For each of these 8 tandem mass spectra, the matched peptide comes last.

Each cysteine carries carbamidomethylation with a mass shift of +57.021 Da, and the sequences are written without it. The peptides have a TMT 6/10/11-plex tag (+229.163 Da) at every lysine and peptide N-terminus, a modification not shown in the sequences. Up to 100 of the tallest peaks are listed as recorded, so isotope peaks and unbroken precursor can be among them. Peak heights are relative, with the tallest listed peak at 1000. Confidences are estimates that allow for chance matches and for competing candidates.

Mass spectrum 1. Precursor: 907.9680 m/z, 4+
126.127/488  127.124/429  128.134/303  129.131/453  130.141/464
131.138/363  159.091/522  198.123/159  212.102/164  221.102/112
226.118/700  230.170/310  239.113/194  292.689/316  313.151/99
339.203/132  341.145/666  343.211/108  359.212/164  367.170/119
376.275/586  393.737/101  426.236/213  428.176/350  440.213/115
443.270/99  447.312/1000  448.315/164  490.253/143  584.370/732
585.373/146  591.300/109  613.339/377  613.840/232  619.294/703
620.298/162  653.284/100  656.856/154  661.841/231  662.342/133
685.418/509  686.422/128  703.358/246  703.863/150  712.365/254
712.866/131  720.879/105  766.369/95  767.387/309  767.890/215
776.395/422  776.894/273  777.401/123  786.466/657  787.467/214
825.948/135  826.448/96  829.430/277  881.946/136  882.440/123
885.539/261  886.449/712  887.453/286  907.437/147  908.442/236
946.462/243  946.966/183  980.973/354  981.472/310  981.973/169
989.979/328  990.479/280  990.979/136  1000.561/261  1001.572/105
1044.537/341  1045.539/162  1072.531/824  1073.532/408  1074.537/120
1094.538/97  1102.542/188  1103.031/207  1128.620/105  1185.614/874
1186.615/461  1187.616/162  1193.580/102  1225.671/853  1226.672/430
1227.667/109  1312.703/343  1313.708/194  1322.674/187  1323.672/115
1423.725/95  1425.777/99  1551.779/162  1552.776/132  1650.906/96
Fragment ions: 447.312 (y2), 1185.614 (b8), 1225.671 (y9), 1072.531 (b7), 584.370 (y3), 886.449 (b6), 619.294 (b3), 226.118 (QP internal), 341.145 (PNE internal), 786.466 (y5), 376.275 (y1), 159.091 (imm W), 685.418 (y4), 126.127 (tag reporter), 130.141 (tag reporter), 1186.615 (b8 13C), 129.131 (tag reporter), 1226.672 (y9 13C), 127.124 (tag reporter), 776.395 (b11^2), 1073.532 (b7 13C), 613.339 (y9^2), 131.138 (tag reporter), 980.973 (b15-H2O^2), 428.176 (PNES internal), 1312.703 (y10), 1044.537 (a7), 989.979 (b15^2), 292.689 (y3^2), 981.472 (b15-H2O^2 13C), 230.170 (tag ion), 767.387 (b11-H2O^2), 128.134 (tag reporter), 887.453 (b6 13C), 990.479 (b15^2 13C), 829.430 (b5), 776.894 (b11^2 13C), 885.539 (y6), 1000.561 (y7), 712.365 (b10^2), 703.358 (b10-H2O^2), 946.462 (b14^2), 613.840 (y9^2 13C), 661.841 (b9^2), 767.890 (b11-H2O^2 13C), 787.467 (y5 13C), 426.236 (SPQL internal), 1313.708 (y10 13C), 239.113 (HT internal), 1102.542 (b17^2), 1322.674 (b9), 946.966 (b14^2 13C), 981.973 (b15-H2O^2 13C2), 359.212 (b1), 448.315 (y2 13C), 212.102 (PN internal), 620.298 (b3 13C), 1045.539 (a7 13C), 1187.616 (b8 13C2), 1551.779 (b11), 198.123 (QP-CO internal), 656.856 (y10^2), 703.863 (b10-H2O^2 13C), 585.373 (y3 13C), 490.253 (b2), 881.946 (b13^2), 990.979 (b15^2 13C2), 825.948 (y13^2), 662.342 (b9^2 13C), 339.203 (PQL internal), 1552.776 (b11 13C), 712.866 (b10^2 13C), 686.422 (y4 13C), 882.440 (b13^2 13C), 777.401 (b11^2 13C2), 1074.537 (b7 13C2), 367.170 (HTQ internal), 440.213 (PQDV internal), 1323.672 (b9 13C), 221.102 (HT-H2O internal), 1227.667 (y9 13C2), 591.300 (a3), 343.211 (y4^2), 1001.572 (y7 13C), 1128.620 (y8), 1193.580 (b19-H2O^2), 393.737 (y5^2), 653.284 (PNESPQ internal), 1425.777 (y11), 313.151 (SPQ internal), 443.270 (y6^2), 1650.906 (y13), 826.448 (y13^2 13C), 1423.725 (b10)
Likeliest peptide: EMEPLGWIHTQPNESPQLSPQDVTTHAK
Confidence in the match: very high
Lower-ranked matches: none
Theoretical neutral mass: 3627.8397 Da; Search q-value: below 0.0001; Source protein: Pre-mRNA-processing-splicing factor 8 (PRPF8, Q6P2Q9)

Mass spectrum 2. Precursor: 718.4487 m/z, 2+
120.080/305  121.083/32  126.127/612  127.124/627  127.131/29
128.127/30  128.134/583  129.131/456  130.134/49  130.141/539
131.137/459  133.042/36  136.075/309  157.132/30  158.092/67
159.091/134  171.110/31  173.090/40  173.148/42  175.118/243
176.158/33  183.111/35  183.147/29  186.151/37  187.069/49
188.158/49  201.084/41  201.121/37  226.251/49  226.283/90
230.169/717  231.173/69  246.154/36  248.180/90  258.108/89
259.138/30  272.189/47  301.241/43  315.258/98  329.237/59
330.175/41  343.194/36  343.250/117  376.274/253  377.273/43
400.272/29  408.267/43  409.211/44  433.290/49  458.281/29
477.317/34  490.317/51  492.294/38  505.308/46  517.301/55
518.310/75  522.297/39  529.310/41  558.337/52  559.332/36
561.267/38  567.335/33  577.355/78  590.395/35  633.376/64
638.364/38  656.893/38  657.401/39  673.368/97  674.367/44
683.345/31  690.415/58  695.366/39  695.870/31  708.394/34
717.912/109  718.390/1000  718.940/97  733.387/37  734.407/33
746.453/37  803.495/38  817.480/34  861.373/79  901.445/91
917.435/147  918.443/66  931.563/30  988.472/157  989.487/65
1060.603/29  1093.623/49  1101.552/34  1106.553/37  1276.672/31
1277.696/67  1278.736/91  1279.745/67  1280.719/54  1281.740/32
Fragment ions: 230.169 (tag ion), 127.124 (tag reporter), 126.127 (tag reporter), 128.134 (tag reporter), 130.141 (tag reporter), 131.137 (tag reporter), 129.131 (tag reporter), 120.080 (imm F), 376.274 (y1), 343.250 (b1), 315.258 (a1), 577.355 (b3), 231.173 (tag ion 13C), 633.376 (y3), 490.317 (b2), 1093.623 (y7), 130.134 (tag reporter), 505.308 (y2), 746.453 (y4), 559.332 (b3-H2O), 121.083 (imm F 13C), 128.127 (tag reporter), 931.563 (b6), 127.131 (tag reporter), 1060.603 (b7)
Likeliest peptide: IFSLIQEK
Confidence in the match: very high
Lower-ranked matches: none
Theoretical neutral mass: 1434.8852 Da; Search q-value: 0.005; Source protein: Centromere-associated protein E (CENPE, Q02224)

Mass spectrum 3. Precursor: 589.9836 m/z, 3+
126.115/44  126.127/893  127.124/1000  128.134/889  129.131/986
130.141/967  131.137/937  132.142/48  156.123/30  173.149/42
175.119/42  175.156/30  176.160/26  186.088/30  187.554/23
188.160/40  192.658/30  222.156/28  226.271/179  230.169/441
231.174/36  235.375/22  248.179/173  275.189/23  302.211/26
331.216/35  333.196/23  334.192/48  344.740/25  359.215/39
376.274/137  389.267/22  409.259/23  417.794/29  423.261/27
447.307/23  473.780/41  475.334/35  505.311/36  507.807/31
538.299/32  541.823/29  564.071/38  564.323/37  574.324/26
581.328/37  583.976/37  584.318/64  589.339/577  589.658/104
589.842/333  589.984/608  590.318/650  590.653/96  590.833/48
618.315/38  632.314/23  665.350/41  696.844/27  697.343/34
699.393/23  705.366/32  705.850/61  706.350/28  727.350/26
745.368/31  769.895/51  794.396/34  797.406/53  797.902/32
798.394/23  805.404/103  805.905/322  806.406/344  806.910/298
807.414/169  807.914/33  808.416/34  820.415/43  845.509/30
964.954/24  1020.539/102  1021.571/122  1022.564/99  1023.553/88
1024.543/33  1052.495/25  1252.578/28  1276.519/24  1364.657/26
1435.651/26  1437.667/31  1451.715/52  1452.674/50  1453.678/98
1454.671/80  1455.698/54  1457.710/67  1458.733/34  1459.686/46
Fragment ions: 127.124 (tag reporter), 129.131 (tag reporter), 130.141 (tag reporter), 131.137 (tag reporter), 126.127 (tag reporter), 128.134 (tag reporter), 590.318 (prec^3 13C), 589.984 (prec^3), 230.169 (tag ion), 376.274 (y1), 590.653 (prec^3 13C2), 584.318 (prec-NH3^3), 132.142 (tag reporter 13C), 126.115 (tag reporter), 665.350 (y3), 359.215 (b1), 583.976 (prec-H2O^3), 505.311 (y2), 231.174 (tag ion 13C), 331.216 (a1), 697.343 (b7^2 13C), 794.396 (y4), 705.366 (y7^2), 845.509 (b3), 423.261 (b3^2), 696.844 (b7^2), 1052.495 (y6), 632.314 (b6^2)
Likeliest peptide: EKEEECEK
Confidence in the match: high
Lower-ranked matches: none
Theoretical neutral mass: 1766.9329 Da; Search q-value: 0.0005; Source protein: Methylcytosine dioxygenase TET2 (TET2, Q6N021)

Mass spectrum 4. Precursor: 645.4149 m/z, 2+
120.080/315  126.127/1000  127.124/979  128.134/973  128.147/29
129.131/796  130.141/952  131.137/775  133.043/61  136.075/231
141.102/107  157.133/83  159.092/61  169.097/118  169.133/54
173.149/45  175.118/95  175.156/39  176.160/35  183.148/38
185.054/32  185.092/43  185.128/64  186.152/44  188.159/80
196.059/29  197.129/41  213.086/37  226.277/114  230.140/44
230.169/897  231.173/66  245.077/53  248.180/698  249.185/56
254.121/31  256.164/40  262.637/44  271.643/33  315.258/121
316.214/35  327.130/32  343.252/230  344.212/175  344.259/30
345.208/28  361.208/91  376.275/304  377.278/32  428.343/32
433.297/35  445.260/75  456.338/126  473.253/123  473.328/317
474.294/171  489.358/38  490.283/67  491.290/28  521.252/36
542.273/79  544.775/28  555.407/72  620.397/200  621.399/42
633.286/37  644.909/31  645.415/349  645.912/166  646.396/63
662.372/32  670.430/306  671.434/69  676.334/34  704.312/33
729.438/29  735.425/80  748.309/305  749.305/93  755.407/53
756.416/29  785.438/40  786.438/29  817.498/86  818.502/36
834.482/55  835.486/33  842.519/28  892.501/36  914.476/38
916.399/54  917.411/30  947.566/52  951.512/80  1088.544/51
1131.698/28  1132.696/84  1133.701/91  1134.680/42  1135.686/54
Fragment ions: 126.127 (tag reporter), 127.124 (tag reporter), 128.134 (tag reporter), 130.141 (tag reporter), 230.169 (tag ion), 129.131 (tag reporter), 131.137 (tag reporter), 645.415 (prec^2), 473.328 (y2), 120.080 (imm F), 670.430 (b4), 376.275 (y1), 343.252 (b1), 620.397 (y3), 474.294 (y6^2), 645.912 (prec^2 13C), 456.338 (b2), 315.258 (a1), 817.498 (b5), 735.425 (y4), 555.407 (b3), 671.434 (b4 13C), 231.173 (tag ion 13C), 834.482 (y5), 947.566 (y6), 621.399 (y3 13C), 818.502 (b5 13C), 835.486 (y5 13C), 377.278 (y1 13C), 428.343 (a2), 344.259 (b1 13C)
Likeliest peptide: LLVDFPK
Confidence in the match: very high
Lower-ranked matches: none
Theoretical neutral mass: 1288.8161 Da; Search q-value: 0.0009; Source protein: Glucocorticoid receptor (NR3C1, P04150)

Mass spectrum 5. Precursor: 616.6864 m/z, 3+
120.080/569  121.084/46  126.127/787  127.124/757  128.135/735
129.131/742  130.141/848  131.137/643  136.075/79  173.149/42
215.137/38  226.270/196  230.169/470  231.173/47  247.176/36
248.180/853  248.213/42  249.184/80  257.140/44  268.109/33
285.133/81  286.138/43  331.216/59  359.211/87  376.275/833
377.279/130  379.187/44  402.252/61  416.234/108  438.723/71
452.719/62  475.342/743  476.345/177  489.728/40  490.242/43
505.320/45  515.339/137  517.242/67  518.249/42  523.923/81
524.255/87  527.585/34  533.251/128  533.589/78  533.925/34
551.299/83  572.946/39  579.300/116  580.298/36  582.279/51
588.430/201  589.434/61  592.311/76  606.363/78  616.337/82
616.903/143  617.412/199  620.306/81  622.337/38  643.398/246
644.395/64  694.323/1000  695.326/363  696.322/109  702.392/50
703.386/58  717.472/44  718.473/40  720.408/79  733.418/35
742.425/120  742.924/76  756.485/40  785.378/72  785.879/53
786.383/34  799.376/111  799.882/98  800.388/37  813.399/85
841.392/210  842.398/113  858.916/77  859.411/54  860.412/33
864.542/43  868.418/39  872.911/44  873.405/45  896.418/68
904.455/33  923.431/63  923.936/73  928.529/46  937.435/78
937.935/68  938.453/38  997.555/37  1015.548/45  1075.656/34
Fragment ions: 130.141 (tag reporter), 376.275 (y1), 126.127 (tag reporter), 127.124 (tag reporter), 129.131 (tag reporter), 128.135 (tag reporter), 131.137 (tag reporter), 230.169 (tag ion), 643.398 (b4), 515.339 (b3), 377.279 (y1 13C), 720.408 (y4), 606.363 (y3), 402.252 (b2), 331.216 (b1), 703.386 (y4-NH3), 702.392 (y4-H2O), 231.173 (tag ion 13C), 928.529 (b7), 505.320 (y2), 1015.548 (b8), 756.485 (b5), 997.555 (b8-H2O)
Likeliest peptide: TALQIGDSLNTEK
Confidence in the match: very high
Lower-ranked matches: none
Theoretical neutral mass: 1847.0406 Da; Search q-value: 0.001; Source protein: Deformed epidermal autoregulatory factor 1 homolog (DEAF1, O75398)

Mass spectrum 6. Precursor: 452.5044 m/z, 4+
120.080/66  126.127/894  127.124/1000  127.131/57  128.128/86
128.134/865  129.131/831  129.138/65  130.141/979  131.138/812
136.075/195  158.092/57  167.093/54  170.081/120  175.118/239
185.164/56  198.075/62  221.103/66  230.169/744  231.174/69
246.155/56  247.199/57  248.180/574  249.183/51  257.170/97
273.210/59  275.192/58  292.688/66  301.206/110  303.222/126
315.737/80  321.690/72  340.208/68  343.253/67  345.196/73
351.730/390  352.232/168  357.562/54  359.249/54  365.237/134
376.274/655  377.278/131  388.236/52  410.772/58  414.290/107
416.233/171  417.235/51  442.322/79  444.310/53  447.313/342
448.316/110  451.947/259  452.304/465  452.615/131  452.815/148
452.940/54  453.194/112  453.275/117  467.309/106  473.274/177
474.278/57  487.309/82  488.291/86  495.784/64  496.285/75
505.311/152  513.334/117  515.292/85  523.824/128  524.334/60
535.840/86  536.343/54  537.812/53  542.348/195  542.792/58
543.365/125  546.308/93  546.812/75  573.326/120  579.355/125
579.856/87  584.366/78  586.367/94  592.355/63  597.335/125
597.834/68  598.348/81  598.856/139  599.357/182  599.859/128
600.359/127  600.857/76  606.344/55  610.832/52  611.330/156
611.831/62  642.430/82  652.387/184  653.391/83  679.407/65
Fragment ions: 127.124 (tag reporter), 130.141 (tag reporter), 126.127 (tag reporter), 128.134 (tag reporter), 129.131 (tag reporter), 131.138 (tag reporter), 230.169 (tag ion), 175.118 (y1), 136.075 (imm Y), 542.348 (b3), 301.206 (b1), 414.290 (b2), 586.367 (y5), 128.128 (tag reporter), 231.174 (tag ion 13C), 340.208 (b4^2), 679.407 (b4), 129.138 (tag reporter), 524.334 (b3-H2O), 273.210 (a1), 542.792 (b7^2), 127.131 (tag reporter), 158.092 (y1-NH3), 246.155 (y2)
Likeliest peptide: ALQHYQNHLNIAR
Confidence in the match: very high
Lower-ranked matches: none
Theoretical neutral mass: 1805.9852 Da; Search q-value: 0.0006; Source protein: Tetratricopeptide repeat protein 28 (TTC28, Q96AY4)

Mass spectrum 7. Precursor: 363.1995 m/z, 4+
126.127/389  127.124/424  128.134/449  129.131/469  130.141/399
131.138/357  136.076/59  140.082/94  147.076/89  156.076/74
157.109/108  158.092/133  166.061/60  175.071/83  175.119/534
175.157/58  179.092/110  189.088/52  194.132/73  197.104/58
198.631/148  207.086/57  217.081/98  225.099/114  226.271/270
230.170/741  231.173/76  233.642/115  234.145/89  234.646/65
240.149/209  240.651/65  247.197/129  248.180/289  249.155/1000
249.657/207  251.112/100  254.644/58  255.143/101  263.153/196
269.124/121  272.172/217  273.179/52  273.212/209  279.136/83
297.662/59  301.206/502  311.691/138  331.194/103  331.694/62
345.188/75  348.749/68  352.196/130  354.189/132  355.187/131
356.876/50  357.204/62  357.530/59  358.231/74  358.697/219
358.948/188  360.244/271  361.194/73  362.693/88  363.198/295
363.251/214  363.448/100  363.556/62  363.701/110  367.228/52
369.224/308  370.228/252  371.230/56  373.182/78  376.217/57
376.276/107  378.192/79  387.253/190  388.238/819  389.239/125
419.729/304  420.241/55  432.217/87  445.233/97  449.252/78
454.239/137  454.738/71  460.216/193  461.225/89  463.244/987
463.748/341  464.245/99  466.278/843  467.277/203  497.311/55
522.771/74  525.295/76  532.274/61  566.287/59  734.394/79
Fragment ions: 463.244 (y8^2), 466.278 (y4), 388.238 (b2), 230.170 (tag ion), 175.119 (y1), 301.206 (b1), 129.131 (tag reporter), 128.134 (tag reporter), 127.124 (tag reporter), 130.141 (tag reporter), 126.127 (tag reporter), 131.138 (tag reporter), 463.748 (y8^2 13C), 369.224 (y3), 419.729 (y7^2), 363.198 (prec^4), 360.244 (a2), 358.697 (prec-H2O^4), 272.172 (y2), 273.212 (a1), 263.153 (b3^2), 460.216 (SSER internal), 358.948 (prec-NH3^4), 311.691 (y5^2), 454.239 (y8-H2O^2), 158.092 (y1-NH3), 352.196 (y3-NH3), 389.239 (b2 13C), 233.642 (y4^2), 225.099 (SH internal), 363.701 (prec^4 13C2), 157.109 (y1-H2O), 255.143 (y2-NH3), 363.448 (prec^4 13C), 217.081 (SE internal), 147.076 (SS-CO internal), 175.071 (SS internal), 734.394 (y6-NH3), 373.182 (SER internal), 449.252 (y4-NH3), 525.295 (b3), 231.173 (tag ion 13C), 522.771 (y9-H2O^2), 361.194 (b8^3), 454.738 (y8-H2O^2 13C), 532.274 (b8-H2O^2), 566.287 (y10-H2O^2), 297.662 (b4-H2O^2), 197.104 (SH-CO internal), 376.217 (y6^2), 207.086 (SH-H2O internal), 497.311 (a3), 189.088 (SE-CO internal)
Likeliest peptide: ASHSSERPPPR
Confidence in the match: very high
Lower-ranked matches: none
Theoretical neutral mass: 1448.7687 Da; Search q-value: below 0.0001; Source protein: Protein transport protein Sec16A (SEC16A, O15027)

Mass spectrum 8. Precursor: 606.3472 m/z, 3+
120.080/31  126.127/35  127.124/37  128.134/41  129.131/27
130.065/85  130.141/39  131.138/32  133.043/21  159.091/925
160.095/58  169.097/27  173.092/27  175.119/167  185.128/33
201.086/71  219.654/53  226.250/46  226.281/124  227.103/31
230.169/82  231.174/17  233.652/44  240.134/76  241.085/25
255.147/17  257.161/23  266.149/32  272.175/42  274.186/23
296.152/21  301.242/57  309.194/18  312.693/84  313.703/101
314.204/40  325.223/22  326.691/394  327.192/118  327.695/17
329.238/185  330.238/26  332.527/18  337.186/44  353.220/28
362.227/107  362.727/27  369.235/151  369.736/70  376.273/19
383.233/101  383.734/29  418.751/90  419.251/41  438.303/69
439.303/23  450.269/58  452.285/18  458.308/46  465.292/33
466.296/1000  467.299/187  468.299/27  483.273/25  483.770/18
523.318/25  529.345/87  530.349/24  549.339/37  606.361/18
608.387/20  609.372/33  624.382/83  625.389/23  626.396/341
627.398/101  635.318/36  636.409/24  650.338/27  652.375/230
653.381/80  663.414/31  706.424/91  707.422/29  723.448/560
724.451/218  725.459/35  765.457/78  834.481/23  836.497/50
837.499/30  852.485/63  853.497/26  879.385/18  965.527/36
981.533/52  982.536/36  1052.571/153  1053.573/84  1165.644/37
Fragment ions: 466.296 (b2), 159.091 (imm W), 723.448 (y7), 326.691 (b3^2), 626.396 (y6), 652.375 (b3), 724.451 (y7 13C), 467.299 (b2 13C), 329.238 (b1), 175.119 (y1), 1052.571 (y10), 327.192 (b3^2 13C), 362.227 (y7^2), 627.398 (y6 13C), 313.703 (y6^2), 383.233 (b4^2), 706.424 (y7-NH3), 418.751 (b5^2), 529.345 (y5), 1053.573 (y10 13C), 624.382 (a3), 230.169 (tag ion), 653.381 (b3 13C), 765.457 (b4), 240.134 (PAA internal), 201.086 (AE internal), 438.303 (a2), 852.485 (y8), 450.269 (PPAAL internal), 160.095 (imm W 13C), 301.242 (a1), 981.533 (y9), 836.497 (b5), 458.308 (y4), 337.186 (PPAA internal), 233.652 (b2^2), 419.251 (b5^2 13C), 128.134 (tag reporter), 314.204 (y6^2 13C), 130.141 (tag reporter), 1165.644 (y11), 549.339 (PPAALV internal), 127.124 (tag reporter), 965.527 (b6), 982.536 (y9 13C), 126.127 (tag reporter), 725.459 (y7 13C2), 609.372 (y6-NH3), 185.128 (IA internal), 266.149 (PPA internal), 131.138 (tag reporter), 227.103 (EP internal), 837.499 (b5 13C), 707.422 (y7-NH3 13C), 383.734 (b4^2 13C), 353.220 (PAAL internal), 169.097 (PA internal), 129.131 (tag reporter), 362.727 (y7^2 13C), 468.299 (b2 13C2), 173.092 (AE-CO internal), 330.238 (b1 13C), 483.273 (b6^2), 530.349 (y5 13C), 274.186 (y2), 439.303 (a2 13C), 834.481 (y8-H2O), 625.389 (a3 13C), 257.161 (y2-NH3), 452.285 (PAALV internal), 231.174 (tag ion 13C), 327.695 (b3^2 13C2)
Likeliest peptide: VHWIAEEPPAALVR
Confidence in the match: very high
Lower-ranked matches: none
Theoretical neutral mass: 1816.0198 Da; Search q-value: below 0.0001; Source protein: Mitochondrial tRNA-specific 2-thiouridylase 1 (TRMU, O75648)

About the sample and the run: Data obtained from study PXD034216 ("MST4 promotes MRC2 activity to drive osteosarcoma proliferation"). This sample is of Homo sapiens origin. Recorded for this sample: strain: SaOS-2; material: osteosarcoma cells; tmt mix: MST4 overexpression and empty vector control, three replicates each. The proteins underwent trypsin digestion. Acquired on Orbitrap Fusion with HCD.